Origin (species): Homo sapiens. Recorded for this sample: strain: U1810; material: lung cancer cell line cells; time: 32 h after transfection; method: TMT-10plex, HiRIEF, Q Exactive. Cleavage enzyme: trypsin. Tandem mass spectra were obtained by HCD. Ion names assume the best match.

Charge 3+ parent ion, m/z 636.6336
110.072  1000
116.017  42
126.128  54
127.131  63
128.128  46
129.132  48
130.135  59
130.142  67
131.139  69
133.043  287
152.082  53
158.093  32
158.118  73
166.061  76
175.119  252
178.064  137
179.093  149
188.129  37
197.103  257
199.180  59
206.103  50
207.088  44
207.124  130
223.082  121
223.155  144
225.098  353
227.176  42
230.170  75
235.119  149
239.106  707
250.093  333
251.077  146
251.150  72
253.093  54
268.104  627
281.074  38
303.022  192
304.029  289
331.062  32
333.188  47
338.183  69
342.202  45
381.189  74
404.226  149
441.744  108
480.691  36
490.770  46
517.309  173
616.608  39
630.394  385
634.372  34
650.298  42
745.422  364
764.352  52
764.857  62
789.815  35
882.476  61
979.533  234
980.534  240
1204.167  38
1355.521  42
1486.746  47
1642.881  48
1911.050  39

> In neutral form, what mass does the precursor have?
1906.879 Da, found by subtracting 1.00728 from the m/z and multiplying the difference by 3.

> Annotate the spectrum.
{"y1 +R": 175.119, "y3 +GT": 333.188, "y4 +A": 404.226, "y5 +L": 517.309, "y6 +I": 630.394, "y7 +D": 745.422, "y8 +H": 882.476, "y8^2": 441.744, "y9 +P": 979.533, "y11^2 +C(+57.02)C(+57.02)": 650.298, "y13^2 +LD": 764.352, "b2 +(+43.01)-SH": 268.104, "b3 +L": 381.189, "y1-17": 158.093, "b2-18": 250.093, "int(LL-28)": 199.180, "int(PH-28)": 207.124, "int(HL-28)": 223.155, "int(HD-28)": 225.098, "int(LL)": 227.176, "int(PH)": 235.119, "int(HL)": 251.150, "int(HD)": 253.093, "int(LLD)": 342.202, "immonium H": 110.072, "immonium C(cam)": 133.043, "y13^2+i": 764.857, "y9+i": 980.534}

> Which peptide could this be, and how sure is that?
{"(+43.01)-SHLLDC(+57.02)C(+57.02)PHDILAGTR": 0.99}

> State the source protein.
Putative RNA-binding protein Luc7-like 1 (LUC7L, Q9NQ29), residues 38 to 53.

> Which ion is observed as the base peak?
The m/z 110.072 peak is immonium H, meaning the immonium ion of histidine.